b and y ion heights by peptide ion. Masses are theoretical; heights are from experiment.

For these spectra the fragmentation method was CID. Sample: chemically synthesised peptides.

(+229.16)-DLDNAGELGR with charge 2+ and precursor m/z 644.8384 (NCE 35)
- [1114.558:17] = b9
- [1057.536:13] = b8
- [944.452:83] = b7
- [831.396:13] = y8
- [815.410:11] = b6
- [758.388:15] = b5
- [716.369:100] = y7
- [687.351:13] = b4
- [602.326:7] = y6
- [573.308:97] = b3
- [531.289:6] = y5
- [474.267:2] = y4
- [458.281:8] = b2
- [416.201:2] = y8++
- [345.197:52] = b1
- [232.140:2] = y2

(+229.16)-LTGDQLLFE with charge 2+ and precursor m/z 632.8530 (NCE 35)
- [1117.646:5] = b8
- [970.577:100] = b7
- [857.493:22] = b6
- [744.409:6] = b5
- [616.350:8] = b4
- [521.297:3] = y4
- [408.213:6] = y3
- [343.254:2] = b1
- [295.129:54] = y2

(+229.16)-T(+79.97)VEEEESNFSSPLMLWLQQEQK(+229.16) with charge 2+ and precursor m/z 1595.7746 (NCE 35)
- [1964.051:17] = y14
- [1889.808:9] = b14
- [1816.983:32] = y13
- [1758.767:17] = b13
- [1729.951:38] = y12
- [1645.683:11] = b12
- [1642.919:100] = y11
- [1548.630:43] = b11
- [1545.866:34] = y10
- [1461.598:10] = b10
- [1432.782:45] = y9
- [1390.686:15] = y21++
- [1374.566:23] = b9
- [1341.152:14] = y20++
- [1301.741:48] = y8
- [1276.631:32] = y19++
- [1227.498:16] = b8
- [1212.109:10] = y18++
- [1188.657:78] = y7
- [1147.588:10] = y17++
- [1113.455:6] = b7
- [1083.067:3] = y16++
- [1039.551:2] = y15++
- [1026.423:18] = b6
- [1002.578:37] = y6
- [982.529:4] = y14++
- [908.995:2] = y13++
- [897.380:5] = b5
- [889.494:26] = y5
- [865.479:3] = y12++
- [821.963:2] = y11++
- [768.338:10] = b4
- [761.435:15] = y4
- [639.295:4] = b3
- [633.377:10] = y3
- [504.334:7] = y2

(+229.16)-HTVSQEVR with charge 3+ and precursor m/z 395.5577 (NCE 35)
- [717.389:3] = y6
- [654.377:3] = b4
- [618.321:100] = y5
- [567.345:13] = b3
- [531.289:15] = y4
- [505.777:7] = b7++
- [468.277:20] = b2
- [456.243:37] = b6++
- [409.722:1] = y7++
- [403.230:13] = y3
- [367.229:21] = b1
- [359.198:5] = y6++
- [327.692:14] = b4++
- [309.664:16] = y5++
- [284.176:24] = b3++
- [274.187:38] = y2
- [266.148:3] = y4++
- [234.642:13] = b2++
- [202.119:2] = y3++
- [184.118:3] = b1++
- [175.119:8] = y1